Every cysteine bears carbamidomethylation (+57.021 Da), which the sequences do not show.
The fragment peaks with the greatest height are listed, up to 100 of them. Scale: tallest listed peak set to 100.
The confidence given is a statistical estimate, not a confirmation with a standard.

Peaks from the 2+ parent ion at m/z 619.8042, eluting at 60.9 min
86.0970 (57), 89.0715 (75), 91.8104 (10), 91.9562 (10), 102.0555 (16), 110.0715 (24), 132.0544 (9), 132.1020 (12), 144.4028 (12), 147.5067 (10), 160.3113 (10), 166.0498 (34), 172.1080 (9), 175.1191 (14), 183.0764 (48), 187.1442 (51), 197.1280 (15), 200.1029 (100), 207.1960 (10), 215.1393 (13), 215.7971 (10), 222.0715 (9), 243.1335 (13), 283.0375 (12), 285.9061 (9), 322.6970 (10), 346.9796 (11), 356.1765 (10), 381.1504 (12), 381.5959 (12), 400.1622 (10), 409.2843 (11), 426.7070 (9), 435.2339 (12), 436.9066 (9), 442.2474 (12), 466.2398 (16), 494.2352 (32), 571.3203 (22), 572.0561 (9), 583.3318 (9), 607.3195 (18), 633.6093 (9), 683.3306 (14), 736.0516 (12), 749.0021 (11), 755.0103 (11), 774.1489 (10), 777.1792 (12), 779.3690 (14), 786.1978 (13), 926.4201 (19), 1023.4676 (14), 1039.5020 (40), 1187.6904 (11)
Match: AQLENHIGDEL
ID confidence: probable, 90%
Close rivals: none close
PTMs: none | Calculated mass: 1237.5939 Da | Precursor error: -0.0 ppm | Bond coverage: 4 of 10 | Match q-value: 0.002 | From protein: Hypoxia up-regulated protein 1 (HYOU1, A0A671VD86) | Location: 979-989 | Protein's organism: Sparus aurata | Measured neutral mass: 1237.594 Da | Residues whose order the peaks leave open: A1-Q2, E4-N5, H6-E10
Explained peaks: 86.0970 is immonium L/I | 102.0555 is immonium E | 110.0715 is immonium H | 132.1020 is y1 | 172.1080 is a2 | 183.0764 is b2-NH3 | 200.1029 is b2 | 243.1335 is y2-H2O | 381.1504 is internal-ENH | 494.2352 is internal-LENH | 683.3306 is y6 | 779.3690 is y7-H2O | 926.4201 is y8 | 1039.5020 is y9

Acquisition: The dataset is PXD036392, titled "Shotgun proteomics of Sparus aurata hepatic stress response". The origin of the sample is Sparus aurata. Recorded for this sample: material: liver; trial: net handling; time: 45 days. Digestion: trypsin. The instrument was Q Exactive.